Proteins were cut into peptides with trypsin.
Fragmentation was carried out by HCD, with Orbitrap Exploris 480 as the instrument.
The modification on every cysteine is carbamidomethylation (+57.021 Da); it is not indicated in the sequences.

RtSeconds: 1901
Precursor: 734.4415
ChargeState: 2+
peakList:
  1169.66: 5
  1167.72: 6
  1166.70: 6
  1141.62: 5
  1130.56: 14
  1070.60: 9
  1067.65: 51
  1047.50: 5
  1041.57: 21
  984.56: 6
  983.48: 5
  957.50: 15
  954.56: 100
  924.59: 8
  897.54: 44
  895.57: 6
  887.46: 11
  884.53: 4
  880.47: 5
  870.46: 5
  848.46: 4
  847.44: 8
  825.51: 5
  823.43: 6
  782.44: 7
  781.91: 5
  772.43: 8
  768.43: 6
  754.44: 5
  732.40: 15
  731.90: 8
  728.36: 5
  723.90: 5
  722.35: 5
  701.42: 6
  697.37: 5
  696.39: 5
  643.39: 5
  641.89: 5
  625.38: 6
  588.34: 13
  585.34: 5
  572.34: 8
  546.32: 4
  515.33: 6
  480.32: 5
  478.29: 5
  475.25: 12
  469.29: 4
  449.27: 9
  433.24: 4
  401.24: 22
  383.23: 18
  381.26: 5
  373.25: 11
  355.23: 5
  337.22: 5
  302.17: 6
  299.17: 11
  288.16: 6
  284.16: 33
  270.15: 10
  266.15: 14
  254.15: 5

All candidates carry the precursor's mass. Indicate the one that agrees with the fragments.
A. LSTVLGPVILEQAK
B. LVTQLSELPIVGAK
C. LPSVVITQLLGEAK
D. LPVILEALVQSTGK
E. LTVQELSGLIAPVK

Option A, LSTVLGPVILEQAK. In terms of matched b and y ions, the counts are 9 for A, 0 for B, 0 for C, 0 for D and 0 for E.

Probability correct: 99%
Annotated peaks:
int. GPV: 254.15
int. STV-H2O: 270.15
b3-H2O: 284.16
int. STV: 288.16
b3: 302.17
a4: 373.25
b4-H2O: 383.23
b4: 401.24
y8(2+): 449.27
y4: 475.25
y5: 588.34
y12-H2O(2+): 625.38
y6: 701.42
y8: 897.54
y9: 954.56
y10: 1067.65